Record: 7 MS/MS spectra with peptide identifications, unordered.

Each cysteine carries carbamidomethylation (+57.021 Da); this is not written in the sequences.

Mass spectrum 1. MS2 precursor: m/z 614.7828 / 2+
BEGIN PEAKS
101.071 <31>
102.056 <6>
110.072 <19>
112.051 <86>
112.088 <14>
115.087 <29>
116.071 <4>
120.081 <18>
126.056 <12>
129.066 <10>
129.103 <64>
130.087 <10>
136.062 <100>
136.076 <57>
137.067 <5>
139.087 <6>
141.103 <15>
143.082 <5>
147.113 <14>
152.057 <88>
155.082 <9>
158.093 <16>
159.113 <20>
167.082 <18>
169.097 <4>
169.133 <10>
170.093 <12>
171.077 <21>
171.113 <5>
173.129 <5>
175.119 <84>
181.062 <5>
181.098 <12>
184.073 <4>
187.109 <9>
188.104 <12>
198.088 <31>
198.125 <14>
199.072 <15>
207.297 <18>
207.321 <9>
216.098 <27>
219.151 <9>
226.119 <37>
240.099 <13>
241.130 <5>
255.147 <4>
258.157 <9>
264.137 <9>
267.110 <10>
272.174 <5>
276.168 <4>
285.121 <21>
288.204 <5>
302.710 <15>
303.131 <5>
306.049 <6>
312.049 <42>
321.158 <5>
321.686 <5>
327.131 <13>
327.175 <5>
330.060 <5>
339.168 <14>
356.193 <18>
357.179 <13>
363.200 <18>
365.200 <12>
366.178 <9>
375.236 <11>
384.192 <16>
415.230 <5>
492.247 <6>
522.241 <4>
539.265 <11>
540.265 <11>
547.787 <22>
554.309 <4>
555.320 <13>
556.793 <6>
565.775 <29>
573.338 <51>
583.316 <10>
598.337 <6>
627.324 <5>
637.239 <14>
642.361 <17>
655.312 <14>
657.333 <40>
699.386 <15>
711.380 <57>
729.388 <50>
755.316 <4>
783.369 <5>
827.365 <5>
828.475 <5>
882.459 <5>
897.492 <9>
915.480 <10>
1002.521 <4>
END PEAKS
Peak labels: 101.071 (a1), 112.088 (Imm-R-NH3), 158.093 (y1-NH3), 175.119 (y1), 188.104 (a2), 198.088 (b2-H2O), 199.072 (b2-NH3), 216.098 (b2), 285.121 (b3-H2O), 288.204 (y2), 303.131 (b3), 321.686 (y6-H3PO4++), 365.200 (y7-H3PO4++), 375.236 (y3), 384.192 (b4-H2O), 555.320 (y5-H2O), 573.338 (y5), 642.361 (y6-H3PO4), 655.312 (b7-H3PO4), 729.388 (y7-H3PO4), 827.365 (y7), 915.480 (y9-H3PO4), 1002.521 (y10-H3PO4)
Assignment: QSSVSS(ph)PTSIR
Estimated probability: 0.98
PTMs: phosphorylation on S6 | Monoisotopic mass: 1227.5496 Da | Protein's organism: Neurospora crassa | Stretches of unproven order: Q1-S2, S5-S6, P7-T8

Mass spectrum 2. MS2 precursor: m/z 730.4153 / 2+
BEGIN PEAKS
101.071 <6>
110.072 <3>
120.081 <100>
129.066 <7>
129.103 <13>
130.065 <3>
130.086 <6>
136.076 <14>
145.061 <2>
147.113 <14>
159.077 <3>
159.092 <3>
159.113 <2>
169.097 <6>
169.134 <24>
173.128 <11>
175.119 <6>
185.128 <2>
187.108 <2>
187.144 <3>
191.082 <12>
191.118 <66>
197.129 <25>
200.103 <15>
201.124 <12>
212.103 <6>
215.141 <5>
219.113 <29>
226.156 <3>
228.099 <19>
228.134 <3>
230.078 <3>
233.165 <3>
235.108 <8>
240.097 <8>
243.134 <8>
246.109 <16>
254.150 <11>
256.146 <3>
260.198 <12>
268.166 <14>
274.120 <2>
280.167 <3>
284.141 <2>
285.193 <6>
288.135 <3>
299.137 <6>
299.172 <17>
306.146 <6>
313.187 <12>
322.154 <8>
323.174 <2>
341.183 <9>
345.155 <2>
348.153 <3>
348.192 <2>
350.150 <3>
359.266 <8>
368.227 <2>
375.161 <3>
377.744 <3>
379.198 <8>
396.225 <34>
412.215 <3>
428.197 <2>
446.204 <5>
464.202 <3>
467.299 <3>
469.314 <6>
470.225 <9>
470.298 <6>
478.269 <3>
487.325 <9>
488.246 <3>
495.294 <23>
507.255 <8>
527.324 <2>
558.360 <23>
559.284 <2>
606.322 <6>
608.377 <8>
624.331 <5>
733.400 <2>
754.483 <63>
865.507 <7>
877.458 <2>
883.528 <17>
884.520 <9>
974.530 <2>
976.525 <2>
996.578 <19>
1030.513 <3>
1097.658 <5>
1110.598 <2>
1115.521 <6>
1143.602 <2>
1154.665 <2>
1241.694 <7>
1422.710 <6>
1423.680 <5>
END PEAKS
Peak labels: 101.071 (Imm-Q), 120.081 (Imm-F), 129.103 (y1-H2O), 130.086 (y1-NH3), 145.061 (int(SG)), 147.113 (y1), 159.077 (int(GT)), 169.134 (int(PV-CO)), 187.144 (int(TL-CO)), 191.118 (a2), 197.129 (int(PV)), 200.103 (int(AQ)), 215.141 (int(TL)), 219.113 (b2), 228.099 (int(SGT-H2O)), 228.134 (int(QV)), 235.108 (int(FS)), 243.134 (int(LE)), 246.109 (int(SGT)), 260.198 (y2), 268.166 (int(PVA)), 288.135 (b3-H2O), 299.172 (int(VAQ)), 306.146 (b3), 345.155 (b4-H2O), 359.266 (y3), 377.744 (y7++), 396.225 (int(PVAQ)), 446.204 (b5-H2O), 469.314 (y4-H2O), 470.298 (y4-NH3), 487.325 (y4), 495.294 (int(PVAQV)), 558.360 (y5), 559.284 (b6-H2O), 608.377 (int(PVAQVL)), 754.483 (y7), 865.507 (y8-H2O), 883.528 (y8), 1097.658 (y10), 1154.665 (y11), 1241.694 (y12)
Assignment: AFSGTLEPVAQVLK
Estimated probability: 0.99
PTMs: none | Monoisotopic mass: 1458.8082 Da | Protein's organism: Neurospora crassa | Stretches of unproven order: A1-F2, T5-L6, P8-V9

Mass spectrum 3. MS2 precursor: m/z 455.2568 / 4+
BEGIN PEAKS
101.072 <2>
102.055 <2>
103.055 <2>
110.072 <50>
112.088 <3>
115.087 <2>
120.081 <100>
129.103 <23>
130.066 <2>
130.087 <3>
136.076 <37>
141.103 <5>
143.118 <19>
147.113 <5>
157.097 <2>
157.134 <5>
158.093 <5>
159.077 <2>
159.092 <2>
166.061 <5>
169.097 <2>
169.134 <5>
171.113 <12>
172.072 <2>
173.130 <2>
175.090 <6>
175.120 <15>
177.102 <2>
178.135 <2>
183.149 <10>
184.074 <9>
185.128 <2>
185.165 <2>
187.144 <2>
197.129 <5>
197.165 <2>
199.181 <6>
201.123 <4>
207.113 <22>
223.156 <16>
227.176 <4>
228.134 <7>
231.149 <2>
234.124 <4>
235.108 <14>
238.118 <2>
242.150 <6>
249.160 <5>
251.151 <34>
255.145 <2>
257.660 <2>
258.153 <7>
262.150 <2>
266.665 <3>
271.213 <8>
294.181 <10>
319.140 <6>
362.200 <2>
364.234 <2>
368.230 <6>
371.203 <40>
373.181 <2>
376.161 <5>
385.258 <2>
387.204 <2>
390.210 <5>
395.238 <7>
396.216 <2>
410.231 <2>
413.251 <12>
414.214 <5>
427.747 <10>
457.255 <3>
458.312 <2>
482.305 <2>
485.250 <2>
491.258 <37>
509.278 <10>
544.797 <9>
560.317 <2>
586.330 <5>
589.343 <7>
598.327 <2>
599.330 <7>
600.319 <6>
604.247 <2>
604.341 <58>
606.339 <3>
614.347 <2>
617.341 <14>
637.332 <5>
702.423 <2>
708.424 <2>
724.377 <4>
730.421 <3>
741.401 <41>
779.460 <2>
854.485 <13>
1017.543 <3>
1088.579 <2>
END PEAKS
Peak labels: 101.072 (Imm-Q), 110.072 (Imm-H), 112.088 (Imm-R-NH3), 120.081 (Imm-F), 136.076 (Imm-Y), 143.118 (int(GL-CO)), 157.134 (int(LA-CO)), 158.093 (y1-NH3), 171.113 (int(GL)), 172.072 (int(NG)), 175.120 (y1), 185.128 (int(LA)), 207.113 (int(AY-CO)), 223.156 (int(LH-CO)), 228.134 (int(IN)), 235.108 (int(AY)), 242.150 (int(GLA)), 251.151 (int(LH)), 262.150 (y2), 319.140 (int(NGF)), 362.200 (y6-H2O++), 364.234 (int(LHL)), 371.203 (y6++), 373.181 (y3-NH3), 376.161 (int(NGFG)), 385.258 (a4), 390.210 (y3), 395.238 (b4-H2O), 413.251 (b4), 414.214 (int(YLH)), 427.747 (y7++), 485.250 (int(AYLH)), 491.258 (y4), 509.278 (y8++), 544.797 (y9++), 560.317 (b5), 586.330 (y5-H2O), 589.343 (a6), 599.330 (b6-H2O), 600.319 (b6-NH3), 604.341 (y5), 617.341 (b6), 724.377 (y6-NH3), 730.421 (b7), 741.401 (y6), 854.485 (y7), 1017.543 (y8), 1088.579 (y9)
Assignment: KINGFGLAYLHLTQSR
Estimated probability: 0.99
PTMs: none | Monoisotopic mass: 1816.9948 Da | Protein's organism: Neurospora crassa | Stretches of unproven order: K1-G4

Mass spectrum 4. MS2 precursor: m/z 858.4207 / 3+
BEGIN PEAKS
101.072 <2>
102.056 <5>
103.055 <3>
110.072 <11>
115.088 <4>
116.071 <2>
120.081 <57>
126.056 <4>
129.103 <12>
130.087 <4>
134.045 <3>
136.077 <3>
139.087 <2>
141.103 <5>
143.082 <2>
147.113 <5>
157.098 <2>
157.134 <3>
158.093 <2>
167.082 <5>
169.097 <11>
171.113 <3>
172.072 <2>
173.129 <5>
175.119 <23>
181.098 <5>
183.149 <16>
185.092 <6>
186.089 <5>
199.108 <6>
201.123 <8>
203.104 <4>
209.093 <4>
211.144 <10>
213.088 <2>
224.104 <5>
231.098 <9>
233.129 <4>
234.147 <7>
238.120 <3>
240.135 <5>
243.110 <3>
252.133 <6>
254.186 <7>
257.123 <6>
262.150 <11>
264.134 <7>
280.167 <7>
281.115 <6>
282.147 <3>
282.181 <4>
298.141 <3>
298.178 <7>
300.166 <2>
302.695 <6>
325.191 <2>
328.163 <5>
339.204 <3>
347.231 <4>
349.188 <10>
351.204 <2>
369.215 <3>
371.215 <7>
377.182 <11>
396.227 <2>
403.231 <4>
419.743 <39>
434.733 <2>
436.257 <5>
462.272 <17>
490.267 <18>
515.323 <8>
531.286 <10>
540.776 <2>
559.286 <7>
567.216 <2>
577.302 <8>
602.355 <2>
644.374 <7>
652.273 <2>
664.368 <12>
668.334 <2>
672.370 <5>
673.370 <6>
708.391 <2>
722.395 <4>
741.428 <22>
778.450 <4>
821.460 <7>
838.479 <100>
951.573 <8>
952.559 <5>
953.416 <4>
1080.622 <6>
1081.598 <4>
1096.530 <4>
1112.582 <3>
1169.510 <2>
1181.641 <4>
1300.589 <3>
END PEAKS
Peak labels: 101.072 (Imm-Q), 102.056 (a1), 120.081 (Imm-F), 141.103 (int(PA-CO)), 158.093 (y1-NH3), 169.097 (int(PA)), 173.129 (int(LS-CO)), 175.119 (y1), 183.149 (int(PL-CO)), 185.092 (int(TT-H2O)), 199.108 (a2), 201.123 (int(LS)), 203.104 (int(TT)), 209.093 (b2-H2O), 211.144 (int(PL)), 213.088 (int(TE-H2O)), 231.098 (int(TE)), 280.167 (int(PLS-H2O)), 282.181 (int(APL)), 298.141 (b3), 298.178 (int(PLS)), 339.204 (int(PIQ)), 369.215 (int(APLS)), 371.215 (y6++), 377.182 (b4-H2O), 403.231 (y3), 419.743 (y7++), 436.257 (int(PPIQ)), 490.267 (b5-H2O), 531.286 (y4), 577.302 (b6-H2O), 644.374 (y5), 664.368 (int(PPIQLD)), 708.391 (b7), 741.428 (y6), 821.460 (y7-NH3), 838.479 (y7), 951.573 (y8), 1080.622 (y9), 1096.530 (b11-H3PO4), 1181.641 (y10)
Assignment: EPAPLSLFDGS(ph)PTTELPPIQLDR
Estimated probability: 0.90
Runners-up: EPAPLSLFDGSPT(ph)TELPPIQLDR [0.05]
PTMs: phosphorylation on S11 | Monoisotopic mass: 2572.2462 Da | Protein's organism: Neurospora crassa | Stretches of unproven order: E1-A3, P4-L7, F8-T13, L21-D22

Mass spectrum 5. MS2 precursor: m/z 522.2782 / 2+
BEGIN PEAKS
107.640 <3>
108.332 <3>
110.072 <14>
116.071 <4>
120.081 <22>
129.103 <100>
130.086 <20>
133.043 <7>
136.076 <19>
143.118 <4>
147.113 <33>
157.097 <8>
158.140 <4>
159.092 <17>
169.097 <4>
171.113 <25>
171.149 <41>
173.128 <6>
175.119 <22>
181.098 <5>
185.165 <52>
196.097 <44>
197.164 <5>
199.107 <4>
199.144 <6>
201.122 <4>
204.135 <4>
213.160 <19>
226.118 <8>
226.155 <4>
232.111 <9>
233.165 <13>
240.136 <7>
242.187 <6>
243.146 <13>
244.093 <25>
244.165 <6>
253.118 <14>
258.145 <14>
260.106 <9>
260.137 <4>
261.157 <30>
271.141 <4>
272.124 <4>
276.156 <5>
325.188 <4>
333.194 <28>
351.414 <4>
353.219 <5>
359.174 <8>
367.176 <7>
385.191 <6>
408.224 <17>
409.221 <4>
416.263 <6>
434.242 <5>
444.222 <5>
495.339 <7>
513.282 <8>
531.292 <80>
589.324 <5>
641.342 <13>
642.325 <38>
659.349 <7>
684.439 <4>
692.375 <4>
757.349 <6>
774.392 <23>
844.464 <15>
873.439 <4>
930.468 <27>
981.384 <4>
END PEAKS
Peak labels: 129.103 (y1-H2O), 130.086 (y1-NH3), 143.118 (a2), 147.113 (y1), 159.092 (Imm-W), 171.113 (b2), 242.187 (a3), 272.124 (int(GVD)), 333.194 (y2), 434.242 (y3), 513.282 (precursor-H2O++), 531.292 (y4), 641.342 (y5-H2O), 642.325 (y5-NH3), 659.349 (y5), 757.349 (y6-NH3), 774.392 (y6), 873.439 (y7), 930.468 (y8)
Assignment: IGVDQPTWK
Estimated probability: 0.99
PTMs: none | Monoisotopic mass: 1042.5447 Da | Protein's organism: Neurospora crassa | Stretches of unproven order: none

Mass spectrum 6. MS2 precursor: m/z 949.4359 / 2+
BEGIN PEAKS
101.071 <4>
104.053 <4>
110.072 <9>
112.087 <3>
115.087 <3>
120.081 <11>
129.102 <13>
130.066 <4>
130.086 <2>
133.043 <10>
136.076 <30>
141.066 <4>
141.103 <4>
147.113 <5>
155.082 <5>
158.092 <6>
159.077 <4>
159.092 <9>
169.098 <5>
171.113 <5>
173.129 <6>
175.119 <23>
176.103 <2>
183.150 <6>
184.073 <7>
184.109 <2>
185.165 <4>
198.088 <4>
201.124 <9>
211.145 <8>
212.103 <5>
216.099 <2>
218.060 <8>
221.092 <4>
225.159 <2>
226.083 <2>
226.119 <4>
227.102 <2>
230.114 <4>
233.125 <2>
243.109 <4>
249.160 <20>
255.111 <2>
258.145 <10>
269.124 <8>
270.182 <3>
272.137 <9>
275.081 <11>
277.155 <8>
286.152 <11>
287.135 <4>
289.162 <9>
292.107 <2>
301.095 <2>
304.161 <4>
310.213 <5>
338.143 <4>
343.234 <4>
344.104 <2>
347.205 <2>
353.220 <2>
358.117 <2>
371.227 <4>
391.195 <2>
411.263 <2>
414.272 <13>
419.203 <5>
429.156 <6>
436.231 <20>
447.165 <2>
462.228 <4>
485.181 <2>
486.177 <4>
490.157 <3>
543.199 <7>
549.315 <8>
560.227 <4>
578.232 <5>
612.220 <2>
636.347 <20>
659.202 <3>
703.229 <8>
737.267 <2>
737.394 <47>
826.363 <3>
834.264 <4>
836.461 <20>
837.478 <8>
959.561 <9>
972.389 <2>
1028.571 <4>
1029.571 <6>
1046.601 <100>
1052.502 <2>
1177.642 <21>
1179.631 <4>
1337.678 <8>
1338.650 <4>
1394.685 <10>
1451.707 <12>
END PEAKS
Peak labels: 101.071 (a2), 104.053 (Imm-M), 112.087 (Imm-R-NH3), 120.081 (Imm-F), 133.043 (Imm-C(cam)), 141.066 (int(GT-H2O)), 158.092 (y1-NH3), 159.077 (int(GT)), 173.129 (int(VT-CO)), 175.119 (y1), 183.150 (int(PL-CO)), 198.088 (int(GTG-H2O)), 201.124 (int(VT)), 211.145 (int(PL)), 212.103 (b3-H2O), 216.099 (int(GTG)), 218.060 (int(GC)), 230.114 (b3), 269.124 (b4-H2O), 272.137 (y2-NH3), 275.081 (int(GCG)), 287.135 (b4), 289.162 (y2), 310.213 (int(PLV)), 411.263 (int(PLVT)), 419.203 (y3-NH3), 429.156 (b5-H2O), 436.231 (y3), 447.165 (b5), 486.177 (b6-H2O), 543.199 (b7-H2O), 549.315 (y4), 636.347 (y5), 703.229 (b8-H2O), 737.394 (y6), 834.264 (b9-H2O), 836.461 (y7), 1029.571 (y9-NH3), 1046.601 (y9), 1177.642 (y10), 1337.678 (y11), 1394.685 (y12), 1451.707 (y13)
Assignment: AGTGCGGCMPLVTSIFNR
Estimated probability: 0.99
PTMs: only the fixed ones | Monoisotopic mass: 1896.8645 Da | Protein's organism: Neurospora crassa | Stretches of unproven order: A1-T3, P10-L11

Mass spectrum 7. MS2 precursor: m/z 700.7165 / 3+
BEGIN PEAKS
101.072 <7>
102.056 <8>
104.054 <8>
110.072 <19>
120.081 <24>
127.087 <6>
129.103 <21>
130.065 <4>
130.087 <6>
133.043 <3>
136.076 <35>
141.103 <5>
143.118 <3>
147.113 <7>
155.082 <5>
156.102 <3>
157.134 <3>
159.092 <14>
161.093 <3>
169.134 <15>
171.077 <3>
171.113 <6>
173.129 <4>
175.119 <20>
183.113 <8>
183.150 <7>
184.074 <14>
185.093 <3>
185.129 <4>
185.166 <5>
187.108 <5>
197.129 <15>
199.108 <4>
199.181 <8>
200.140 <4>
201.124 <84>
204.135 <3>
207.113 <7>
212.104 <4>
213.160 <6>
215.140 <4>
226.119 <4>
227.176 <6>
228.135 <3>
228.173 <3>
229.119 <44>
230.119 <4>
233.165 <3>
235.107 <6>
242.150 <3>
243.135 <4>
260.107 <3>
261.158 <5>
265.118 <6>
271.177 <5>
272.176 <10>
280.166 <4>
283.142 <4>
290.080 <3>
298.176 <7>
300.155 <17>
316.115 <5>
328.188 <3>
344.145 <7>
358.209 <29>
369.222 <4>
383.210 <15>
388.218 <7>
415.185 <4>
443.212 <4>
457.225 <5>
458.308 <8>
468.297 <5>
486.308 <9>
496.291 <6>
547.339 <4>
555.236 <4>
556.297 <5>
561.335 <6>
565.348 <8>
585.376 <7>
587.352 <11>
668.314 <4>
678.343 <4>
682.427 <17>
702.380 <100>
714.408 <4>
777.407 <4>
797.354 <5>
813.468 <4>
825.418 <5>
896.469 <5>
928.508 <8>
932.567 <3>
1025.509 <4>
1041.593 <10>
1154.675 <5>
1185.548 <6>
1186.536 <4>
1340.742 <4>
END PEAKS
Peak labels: 102.056 (Imm-E), 129.103 (y1-H2O), 130.087 (y1-NH3), 136.076 (Imm-Y), 147.113 (y1), 159.092 (Imm-W), 187.108 (y2-NH3), 201.124 (a2), 204.135 (y2), 212.104 (int(PGG)), 229.119 (b2), 261.158 (y3), 280.166 (int(TPV-H2O)), 298.176 (int(TPV)), 300.155 (b3), 328.188 (int(LDV)), 344.145 (int(DVE)), 358.209 (y4), 383.210 (int(PVW)), 443.212 (int(DVEV)), 486.308 (y5), 496.291 (int(PVWI)), 585.376 (y6), 714.408 (y7), 813.468 (y8), 928.508 (y9), 1041.593 (y10), 1154.675 (y11), 1340.742 (y12)
Assignment: DLAYTPVWILDVEVKPGGK
Estimated probability: 0.99
PTMs: none | Monoisotopic mass: 2099.1303 Da | Protein's organism: Neurospora crassa | Stretches of unproven order: D1-L2, Y4-V7

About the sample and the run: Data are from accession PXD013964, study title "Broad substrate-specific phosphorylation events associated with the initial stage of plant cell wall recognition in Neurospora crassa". The material is from Neurospora crassa. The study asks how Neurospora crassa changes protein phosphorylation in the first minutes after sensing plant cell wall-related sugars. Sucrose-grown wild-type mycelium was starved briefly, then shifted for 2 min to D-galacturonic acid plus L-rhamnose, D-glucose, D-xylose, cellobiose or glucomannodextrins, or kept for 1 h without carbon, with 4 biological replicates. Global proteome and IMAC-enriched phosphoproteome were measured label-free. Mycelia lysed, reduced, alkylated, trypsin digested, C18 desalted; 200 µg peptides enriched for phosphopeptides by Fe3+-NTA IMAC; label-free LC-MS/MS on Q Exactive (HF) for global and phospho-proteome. The protease here was trypsin.